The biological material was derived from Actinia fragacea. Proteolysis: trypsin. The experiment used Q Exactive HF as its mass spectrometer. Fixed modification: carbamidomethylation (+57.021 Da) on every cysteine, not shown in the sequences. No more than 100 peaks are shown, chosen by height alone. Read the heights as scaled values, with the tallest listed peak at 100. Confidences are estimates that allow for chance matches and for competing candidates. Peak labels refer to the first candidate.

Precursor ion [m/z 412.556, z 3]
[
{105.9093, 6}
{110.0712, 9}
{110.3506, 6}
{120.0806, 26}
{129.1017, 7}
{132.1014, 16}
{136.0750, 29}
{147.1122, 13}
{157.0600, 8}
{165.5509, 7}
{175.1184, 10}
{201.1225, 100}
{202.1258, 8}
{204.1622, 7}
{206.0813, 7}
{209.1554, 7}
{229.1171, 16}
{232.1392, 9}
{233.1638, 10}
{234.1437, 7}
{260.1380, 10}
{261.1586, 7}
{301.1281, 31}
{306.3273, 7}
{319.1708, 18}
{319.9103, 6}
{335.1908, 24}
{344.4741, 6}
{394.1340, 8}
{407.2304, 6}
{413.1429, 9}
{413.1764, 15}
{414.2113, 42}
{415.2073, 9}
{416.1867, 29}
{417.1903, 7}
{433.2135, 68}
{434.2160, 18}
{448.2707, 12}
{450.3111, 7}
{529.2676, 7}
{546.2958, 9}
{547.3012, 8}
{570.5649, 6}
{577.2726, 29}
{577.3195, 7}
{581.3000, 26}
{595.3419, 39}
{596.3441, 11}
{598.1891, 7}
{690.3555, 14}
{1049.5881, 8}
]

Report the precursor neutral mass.
By the relation M = (m/z − 1.00728) × 3, M is 1234.646 Da.

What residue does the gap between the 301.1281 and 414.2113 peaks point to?
The gap comes to 113.0832. The residue that fits is leucine or isoleucine (L/I), residue mass 113.0841.

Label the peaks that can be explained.
y1 +R	175.1184
y2 +G	232.1392
y3 +S	319.1708
y4 +N	433.2135
y5 +L	546.2958
b2 +YH	301.1281
b3 +I	414.2113
b4 +Y	577.2726
b5 +L	690.3555
y4-H2O	415.2073
y4-NH3	416.1867
y5-NH3	529.2676
imm H	110.0712
imm Y	136.0750
y4-NH3 isotope	417.1903
y4 isotope	434.2160

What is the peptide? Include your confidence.
YHIYLLNSGR
Certainty: 0.99

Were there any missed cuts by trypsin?
No missed sites.